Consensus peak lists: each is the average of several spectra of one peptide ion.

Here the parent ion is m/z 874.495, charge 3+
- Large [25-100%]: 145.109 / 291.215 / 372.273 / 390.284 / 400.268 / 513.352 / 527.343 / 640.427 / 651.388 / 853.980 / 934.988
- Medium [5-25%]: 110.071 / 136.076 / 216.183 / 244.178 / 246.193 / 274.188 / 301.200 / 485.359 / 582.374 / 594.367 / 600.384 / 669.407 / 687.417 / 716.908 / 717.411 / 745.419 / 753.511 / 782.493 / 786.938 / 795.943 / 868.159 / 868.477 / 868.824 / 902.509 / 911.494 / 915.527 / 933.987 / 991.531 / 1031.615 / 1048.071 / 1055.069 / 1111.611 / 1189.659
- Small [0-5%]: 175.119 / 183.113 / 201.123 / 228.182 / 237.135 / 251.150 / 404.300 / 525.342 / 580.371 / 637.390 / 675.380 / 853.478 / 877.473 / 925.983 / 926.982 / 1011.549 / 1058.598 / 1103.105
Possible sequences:
* (+144.10)-VGVISSIDK(+144.10)NMGTYDIIHVK(+144.10) | 99%
Backbone bonds with an ion: 19 of 19 | Order not fixed by the main ion series: none
Peak labels:
390.284: y2
291.215: y1
527.343: y3
400.268: b3
372.273: a3
513.352: b4
934.988: b15(2+)
853.980: y12(2+)
651.388: b10(2+)
640.427: y4
145.109: intact tag
753.511: y5
868.824: p-NH3(3+)
915.527: b8
301.200: b2
1055.069: y16(2+)
1111.611: y17(2+)
136.076: imm. Y
110.071: imm. H
991.531: b16(2+)
600.384: b5
594.367: b9(2+)
244.178: b1
582.374: b5-H2O
485.359: a4
717.411: b11(2+)+i
669.407: b6-H2O
716.908: b11(2+)
687.417: b6
216.183: a1
795.943: b13(2+)
745.419: b12(2+)
911.494: y13(2+)
274.188: y1-NH3
786.938: b13-H2O(2+)
782.493: b7-H2O
1048.071: b17(2+)
1011.549: y15(2+)
237.135: internal-HV
251.150: internal-IH
1103.105: y17-NH3(2+)
925.983: b15-H2O(2+)
201.123: internal-IS
877.473: b14(2+)
183.113: internal-IS-H2O

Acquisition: Sample organism: Plasmodium falciparum. Fragmentation type: HCD.